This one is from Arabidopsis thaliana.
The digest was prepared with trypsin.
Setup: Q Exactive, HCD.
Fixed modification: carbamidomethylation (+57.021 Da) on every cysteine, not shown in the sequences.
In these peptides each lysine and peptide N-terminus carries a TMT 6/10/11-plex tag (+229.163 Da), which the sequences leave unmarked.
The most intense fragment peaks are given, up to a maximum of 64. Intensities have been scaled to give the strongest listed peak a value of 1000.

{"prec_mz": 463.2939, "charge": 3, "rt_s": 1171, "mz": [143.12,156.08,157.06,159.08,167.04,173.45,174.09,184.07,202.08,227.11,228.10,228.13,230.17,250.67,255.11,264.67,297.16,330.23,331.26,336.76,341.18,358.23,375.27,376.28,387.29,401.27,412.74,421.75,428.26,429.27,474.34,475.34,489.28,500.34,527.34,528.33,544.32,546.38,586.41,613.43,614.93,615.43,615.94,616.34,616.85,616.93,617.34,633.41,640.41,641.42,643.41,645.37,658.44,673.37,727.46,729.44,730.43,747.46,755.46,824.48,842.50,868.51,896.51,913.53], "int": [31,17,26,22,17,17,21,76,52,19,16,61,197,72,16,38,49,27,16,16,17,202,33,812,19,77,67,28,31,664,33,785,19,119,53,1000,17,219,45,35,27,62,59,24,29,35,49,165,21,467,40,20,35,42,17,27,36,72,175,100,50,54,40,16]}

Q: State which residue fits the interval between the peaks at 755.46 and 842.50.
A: Gap 87.04: serine (S), residue mass 87.03.

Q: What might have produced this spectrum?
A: QAVLNSAVK
Reliability: almost certain
Next best: n/a

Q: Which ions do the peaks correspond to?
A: 376.28: y1, 475.34: y2, 546.38: y3, 633.41: y4, 747.46: y5, 358.23: b1, 429.27: b2, 528.33: b3, 641.42: b4, 755.46: b5, 842.50: b6, 913.53: b7, 729.44: y5-18, 730.43: y5-17, 824.48: b6-18, 896.51: b7-17, 330.23: a1, 401.27: a2, 500.34: a3, 613.43: a4, 727.46: a5, 159.08: internal SA, 174.09: internal NS-28, 184.07: internal NS-18, 202.08: internal NS, 228.13: internal LN, 230.17: whole tag